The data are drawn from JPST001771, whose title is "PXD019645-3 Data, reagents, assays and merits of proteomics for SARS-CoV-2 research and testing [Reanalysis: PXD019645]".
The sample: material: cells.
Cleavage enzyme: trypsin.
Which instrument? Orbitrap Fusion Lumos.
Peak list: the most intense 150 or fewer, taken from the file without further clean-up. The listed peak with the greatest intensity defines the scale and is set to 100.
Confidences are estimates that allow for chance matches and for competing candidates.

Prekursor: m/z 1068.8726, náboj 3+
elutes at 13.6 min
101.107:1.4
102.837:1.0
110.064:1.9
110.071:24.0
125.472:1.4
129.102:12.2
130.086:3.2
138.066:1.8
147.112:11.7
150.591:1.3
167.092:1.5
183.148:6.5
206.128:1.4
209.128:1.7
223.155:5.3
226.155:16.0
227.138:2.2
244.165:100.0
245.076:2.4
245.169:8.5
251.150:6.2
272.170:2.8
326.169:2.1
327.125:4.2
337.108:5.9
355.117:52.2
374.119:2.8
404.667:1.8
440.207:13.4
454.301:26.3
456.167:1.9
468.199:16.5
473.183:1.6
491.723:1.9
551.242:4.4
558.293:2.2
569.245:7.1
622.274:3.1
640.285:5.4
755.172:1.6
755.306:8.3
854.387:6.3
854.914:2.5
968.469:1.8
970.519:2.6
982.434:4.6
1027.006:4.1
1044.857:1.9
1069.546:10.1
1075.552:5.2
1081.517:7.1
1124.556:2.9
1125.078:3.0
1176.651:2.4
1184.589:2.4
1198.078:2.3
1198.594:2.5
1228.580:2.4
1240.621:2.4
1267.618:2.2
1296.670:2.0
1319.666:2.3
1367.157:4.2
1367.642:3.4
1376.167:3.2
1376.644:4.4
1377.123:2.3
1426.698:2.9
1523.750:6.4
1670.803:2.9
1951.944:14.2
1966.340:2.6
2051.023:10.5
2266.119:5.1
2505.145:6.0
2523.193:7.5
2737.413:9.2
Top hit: C(+57.02)GHLTADVQVFPRPEPFVVDEEIDPIPK
Chance of being right: 99%
Mods: carbamidomethylation on C1 | Molecular formula: C145H222N36O44S | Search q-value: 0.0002 | Measured neutral mass: 3203.596 Da | Residues the ladder does not order: C1-H3, P12-F17, D20-E22, I23-D24, P25-I26
Peak assignments: 101.107 is imm K; 110.071 is imm H; 129.102 is y1-H2O; 130.086 is y1-NH3; 147.112 is y1; 223.155 is internal-HL-CO; 226.155 is y2-H2O; 227.138 is y2-NH3; 244.165 is y2; 245.076 is internal-DE; 245.169 is y2+i; 251.150 is internal-HL; 326.169 is internal-IDP; 327.125 is a3; 337.108 is b3-H2O; 355.117 is b3; 374.119 is internal-DEE; 440.207 is a4; 454.301 is y4; 468.199 is b4; 491.723 is b9²⁺; 551.242 is b5-H2O; 558.293 is internal-PFVVD; 569.245 is b5; 622.274 is b6-H2O; 640.285 is b6; 755.306 is b7; 854.387 is b8; 982.434 is b9; 1075.552 is b19²⁺; 1081.517 is b10; 1124.556 is b20-NH3²⁺; 1228.580 is b11; 1367.157 is b24-H2O²⁺; 1367.642 is b24-NH3²⁺; 1376.167 is b24²⁺; 1951.944 is b17; 2051.023 is b18; 2505.145 is b22-H2O; 2523.193 is b22; 2737.413 is y24